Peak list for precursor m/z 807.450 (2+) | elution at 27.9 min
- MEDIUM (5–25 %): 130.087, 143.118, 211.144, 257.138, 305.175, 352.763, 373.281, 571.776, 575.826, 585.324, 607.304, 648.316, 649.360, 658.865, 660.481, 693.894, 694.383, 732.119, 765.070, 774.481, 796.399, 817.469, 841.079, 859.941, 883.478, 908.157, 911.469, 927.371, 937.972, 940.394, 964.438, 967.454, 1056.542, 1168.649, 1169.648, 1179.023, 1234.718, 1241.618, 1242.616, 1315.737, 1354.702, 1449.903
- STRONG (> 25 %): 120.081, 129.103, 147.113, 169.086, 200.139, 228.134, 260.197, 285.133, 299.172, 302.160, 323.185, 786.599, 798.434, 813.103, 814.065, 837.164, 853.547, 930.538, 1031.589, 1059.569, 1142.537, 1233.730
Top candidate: NLAFHTLSQ[+0.9840]EVLLK, probability 99%
Molecular formula: C74H120N18O22
Measured neutral mass: 1612.885 Da
Fragment annotation:
| m/z | ion |
|---|---|
| 147.113 | y_1 |
| 260.197 | y_2 |
| 373.281 | y_3 |
| 817.469 | y_7 |
| 930.538 | y_8 |
| 1031.589 | y_9 |
| 1168.649 | y_10 |
| 1315.737 | y_11 |
| 693.894 | y_12 2+ |
| 228.134 | b_2 |
| 299.172 | b_3 |
| 1142.537 | b_10 |
| 571.776 | b_10 2+ |
| 1241.618 | b_11 |
| 1354.702 | b_12 |
| 129.103 | y_1-H2O |
| 130.087 | y_1-NH3 |
| 575.826 | y_10-H2O 2+ |
| 649.360 | y_11-H2O 2+ |
| 200.139 | a_2 |
| 798.434 | precursor-H2O 2+ |
| 120.081 | Imm-F |
| 1169.648 | y_10 isotope |
| 1242.616 | b_11 isotope |

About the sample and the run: Sample species: Homo sapiens. Recorded for this sample: run type: fraction series; strain: HEK293; material: cells; fraction: 17. Proteolysis was carried out with trypsin. The experiment used HCD for fragmentation.